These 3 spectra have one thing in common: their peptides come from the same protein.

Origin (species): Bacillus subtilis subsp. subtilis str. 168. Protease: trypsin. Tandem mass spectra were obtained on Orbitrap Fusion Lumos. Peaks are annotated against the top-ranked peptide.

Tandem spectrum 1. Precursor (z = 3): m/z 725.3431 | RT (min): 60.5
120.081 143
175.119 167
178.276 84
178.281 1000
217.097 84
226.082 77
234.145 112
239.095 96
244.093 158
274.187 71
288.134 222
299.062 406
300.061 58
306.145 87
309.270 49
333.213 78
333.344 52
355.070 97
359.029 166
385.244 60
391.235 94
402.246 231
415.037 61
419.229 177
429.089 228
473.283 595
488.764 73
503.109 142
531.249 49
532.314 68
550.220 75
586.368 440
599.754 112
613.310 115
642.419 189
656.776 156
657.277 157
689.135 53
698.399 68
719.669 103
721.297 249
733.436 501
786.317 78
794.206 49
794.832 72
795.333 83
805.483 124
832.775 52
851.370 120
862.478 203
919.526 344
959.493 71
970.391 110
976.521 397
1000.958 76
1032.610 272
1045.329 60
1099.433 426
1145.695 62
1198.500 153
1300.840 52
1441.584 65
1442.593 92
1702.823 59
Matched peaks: immonium F at 120.081, y1 at 175.119, b2-H2O at 217.097, internal-NE-H2O at 226.082, internal-NE at 244.093, y2 at 274.187, y3 at 402.246, y4 at 473.283, y8(2+) at 488.764, b9(2+) at 550.220, y5 at 586.368, b10(2+) at 599.754, b11(2+) at 656.776, b11(2+) 13C at 657.277, prec-NH3(3+) at 719.669, b12(2+) at 721.297, y6 at 733.436, b13-NH3(2+) at 786.317, b13(2+) at 794.832, b13(2+) 13C at 795.333, b14(2+) at 851.370, y7 at 862.478, y8-NH3 at 959.493, b8 at 970.391, y8 at 976.521, b9 at 1099.433, b10 at 1198.500, b12 at 1441.584, b12 13C at 1442.593
Best hit: SFRGYDEDEVNEFLAQVR
Estimated probability: 99%

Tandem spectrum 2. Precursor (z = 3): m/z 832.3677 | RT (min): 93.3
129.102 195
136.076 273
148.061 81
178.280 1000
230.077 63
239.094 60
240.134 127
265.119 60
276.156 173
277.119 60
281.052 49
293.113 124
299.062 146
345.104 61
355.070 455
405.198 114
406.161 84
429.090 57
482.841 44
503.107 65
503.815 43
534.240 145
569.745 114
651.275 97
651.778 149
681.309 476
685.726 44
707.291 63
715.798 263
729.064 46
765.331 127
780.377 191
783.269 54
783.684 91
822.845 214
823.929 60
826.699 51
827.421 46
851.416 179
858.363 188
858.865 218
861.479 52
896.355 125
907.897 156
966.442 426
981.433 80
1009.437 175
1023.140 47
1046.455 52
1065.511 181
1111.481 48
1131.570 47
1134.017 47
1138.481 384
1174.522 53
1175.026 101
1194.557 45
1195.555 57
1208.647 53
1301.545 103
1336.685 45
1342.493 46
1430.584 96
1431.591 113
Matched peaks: immonium Y at 136.076, y1 at 148.061, b2 at 230.077, internal-EY-CO at 265.119, y2 at 276.156, internal-FE at 277.119, internal-EY at 293.113, b3 at 345.104, y3 at 405.198, internal-FEE at 406.161, y4 at 534.240, b9(2+) at 569.745, b10(2+) at 651.275, b10(2+) 13C at 651.778, y5 at 681.309, b11-NH3(2+) at 707.291, b11(2+) at 715.798, b12(2+) at 765.331, y6 at 780.377, b6 at 783.269, b13(2+) at 822.845, prec-NH3(3+) at 826.699, y7 at 851.416, b14(2+) at 858.363, b14(2+) 13C at 858.865, b7 at 896.355, b15(2+) at 907.897, y8 at 966.442, b16(2+) at 981.433, b8 at 1009.437, y9 at 1065.511, b9 at 1138.481, b19(2+) at 1174.522, b19(2+) 13C at 1175.026, y10 at 1194.557, y10 13C at 1195.555, b10 at 1301.545, b11 at 1430.584, b11 13C at 1431.591
Best hit: NDDWDHLLEYEVDAVFEEKE
Estimated probability: 99%

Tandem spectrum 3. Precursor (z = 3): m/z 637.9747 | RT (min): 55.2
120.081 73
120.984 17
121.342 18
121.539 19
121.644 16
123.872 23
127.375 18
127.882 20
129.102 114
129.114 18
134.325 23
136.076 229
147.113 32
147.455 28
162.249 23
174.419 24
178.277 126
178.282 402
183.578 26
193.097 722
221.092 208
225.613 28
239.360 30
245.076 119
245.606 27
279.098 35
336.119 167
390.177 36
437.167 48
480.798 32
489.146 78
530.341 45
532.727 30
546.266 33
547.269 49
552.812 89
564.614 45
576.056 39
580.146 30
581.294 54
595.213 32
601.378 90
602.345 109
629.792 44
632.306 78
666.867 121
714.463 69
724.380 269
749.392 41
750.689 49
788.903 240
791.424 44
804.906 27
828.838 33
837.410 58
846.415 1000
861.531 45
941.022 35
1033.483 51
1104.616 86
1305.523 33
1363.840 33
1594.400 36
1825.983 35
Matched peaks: immonium F at 120.081, y1-H2O at 129.102, immonium R at 129.114, immonium Y at 136.076, y1 at 147.113, a2 at 193.097, b2 at 221.092, internal-DE at 245.076, internal-YD at 279.098, b3 at 336.119, internal-DEDE at 489.146, y4 at 530.341, y9(2+) at 552.812, y14(3+) at 564.614, y5 at 601.378, y10(2+) at 602.345, y11(2+) at 666.867, y6 at 714.463, y12(2+) at 724.380, y13(2+) at 788.903, y14-H2O(2+) at 837.410, y14(2+) at 846.415, y7 at 861.531, y9 at 1104.616
Best hit: GYDEDEVNEFLAQVRK
Estimated probability: 99%

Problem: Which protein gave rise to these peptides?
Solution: Septum site-determining protein DivIVA (divIVA, P71021).

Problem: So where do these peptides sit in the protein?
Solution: SFRGYDEDEVNEFLAQVR (16-33), GYDEDEVNEFLAQVRK (19-34), NDDWDHLLEYEVDAVFEEKE (145-164).

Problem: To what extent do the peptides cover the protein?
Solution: The covered part amounts to 39 of 164 residues (24%).